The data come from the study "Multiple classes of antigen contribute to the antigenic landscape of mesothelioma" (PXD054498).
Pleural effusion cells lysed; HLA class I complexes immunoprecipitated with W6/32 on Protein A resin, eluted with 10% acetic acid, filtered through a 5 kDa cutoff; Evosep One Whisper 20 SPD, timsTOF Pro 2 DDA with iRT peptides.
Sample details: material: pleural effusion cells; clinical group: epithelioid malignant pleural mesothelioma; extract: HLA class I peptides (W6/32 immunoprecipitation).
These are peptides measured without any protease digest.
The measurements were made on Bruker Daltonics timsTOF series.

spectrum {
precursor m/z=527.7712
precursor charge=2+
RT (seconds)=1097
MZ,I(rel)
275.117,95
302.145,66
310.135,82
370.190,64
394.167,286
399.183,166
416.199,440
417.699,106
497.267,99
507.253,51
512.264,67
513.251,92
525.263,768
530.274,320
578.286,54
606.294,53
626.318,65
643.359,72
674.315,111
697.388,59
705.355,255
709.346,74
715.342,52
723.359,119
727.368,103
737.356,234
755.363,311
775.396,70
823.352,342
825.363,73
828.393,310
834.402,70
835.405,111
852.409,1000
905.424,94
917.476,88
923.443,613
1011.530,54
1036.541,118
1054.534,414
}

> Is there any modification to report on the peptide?
No, nothing to report.

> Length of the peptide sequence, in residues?
The peptide is 9 residues long.

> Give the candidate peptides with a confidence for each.
HHHLPTEAL
Conf.: 99%

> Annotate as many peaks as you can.
275.117,b2
394.167,b3-H2O
399.183,internal-PTEA
417.699,b7-H2O++
497.267,a4
507.253,b4-H2O
512.264,y5-H2O
525.263,b4
530.274,y5
643.359,y6
705.355,b6-H2O
723.359,b6
834.402,b7-H2O
852.409,b7
905.424,b8-H2O
917.476,y8
923.443,b8
1054.534,precursor

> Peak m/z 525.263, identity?
At m/z 525.263 the ion is b4, which denotes the first 4 residues (HHHL), charge 1+.